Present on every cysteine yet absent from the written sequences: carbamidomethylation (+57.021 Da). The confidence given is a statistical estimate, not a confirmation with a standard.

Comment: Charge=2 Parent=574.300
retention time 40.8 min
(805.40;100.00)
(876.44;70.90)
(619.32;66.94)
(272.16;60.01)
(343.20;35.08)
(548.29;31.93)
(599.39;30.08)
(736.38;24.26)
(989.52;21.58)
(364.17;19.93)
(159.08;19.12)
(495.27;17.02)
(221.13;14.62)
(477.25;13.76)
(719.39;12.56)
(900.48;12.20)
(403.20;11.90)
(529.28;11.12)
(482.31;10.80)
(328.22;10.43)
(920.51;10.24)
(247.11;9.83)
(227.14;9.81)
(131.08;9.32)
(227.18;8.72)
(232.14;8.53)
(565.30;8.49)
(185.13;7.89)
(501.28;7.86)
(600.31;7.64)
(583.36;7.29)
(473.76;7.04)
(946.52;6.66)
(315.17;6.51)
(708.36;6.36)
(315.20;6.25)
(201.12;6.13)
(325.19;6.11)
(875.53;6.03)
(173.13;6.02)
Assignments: y3 (364.17), y4 (477.25), y5 (548.29), y6 (619.32), y7 (805.40), y7++ (403.20), y8 (876.44), y9 (989.52), y9++ (495.27), b2 (159.08), b3 (272.16), b4 (343.20), b5 (529.28), b6 (600.31), b4-H2O (325.19), a2 (131.08), a4 (315.20), a5 (501.28), internal-AL (185.13)
Candidate sequences:
- SALAWAALGCK (0.99)
Modified residues: only the fixed ones
Theoretical neutral mass: 1146.5856 Da
Share of listed intensity explained: 70%
Backbone bonds with an ion: 7 of 10
Order not fixed by the main ion series: S1-A2, G9-K11

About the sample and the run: Recorded for this sample: run type: standard. The fragmentation method was HCD. Material: synthetic peptides.